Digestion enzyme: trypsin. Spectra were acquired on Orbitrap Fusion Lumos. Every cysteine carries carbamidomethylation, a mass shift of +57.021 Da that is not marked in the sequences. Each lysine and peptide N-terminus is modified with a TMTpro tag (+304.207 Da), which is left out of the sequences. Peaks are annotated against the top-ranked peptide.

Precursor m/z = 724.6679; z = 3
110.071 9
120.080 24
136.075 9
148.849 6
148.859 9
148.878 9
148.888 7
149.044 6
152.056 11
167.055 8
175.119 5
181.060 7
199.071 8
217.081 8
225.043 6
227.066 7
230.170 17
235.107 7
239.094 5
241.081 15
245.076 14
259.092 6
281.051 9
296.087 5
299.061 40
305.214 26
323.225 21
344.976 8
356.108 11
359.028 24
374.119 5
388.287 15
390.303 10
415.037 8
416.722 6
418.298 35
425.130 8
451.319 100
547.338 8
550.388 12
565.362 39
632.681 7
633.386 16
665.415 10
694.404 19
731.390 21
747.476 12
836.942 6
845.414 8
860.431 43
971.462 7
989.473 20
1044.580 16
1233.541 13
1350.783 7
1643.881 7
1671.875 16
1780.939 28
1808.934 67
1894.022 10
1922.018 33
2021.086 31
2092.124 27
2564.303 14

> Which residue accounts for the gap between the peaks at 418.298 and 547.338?
The separation is 129.040, consistent with glutamate (E) at residue mass 129.043.

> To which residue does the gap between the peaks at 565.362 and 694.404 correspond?
Gap: 129.042 | Match: glutamate (E) | Residue mass: 129.043

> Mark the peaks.
m/z 451.319: y1 +K
m/z 565.362: y2 +N
m/z 694.404: y3 +E
m/z 418.298: b1 +I
m/z 547.338: b2 +E
m/z 731.390: b4-H3PO4
m/z 860.431: b5-H3PO4
m/z 989.473: b6-H3PO4
m/z 1233.541: b8-H3PO4
m/z 390.303: a1
m/z 356.108: internal-DEE-H2O
m/z 374.119: internal-DEE
m/z 120.080: imm(F)
m/z 305.214: whole tag

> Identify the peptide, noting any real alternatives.
IES[+79.9663]DEEEDFENK 99%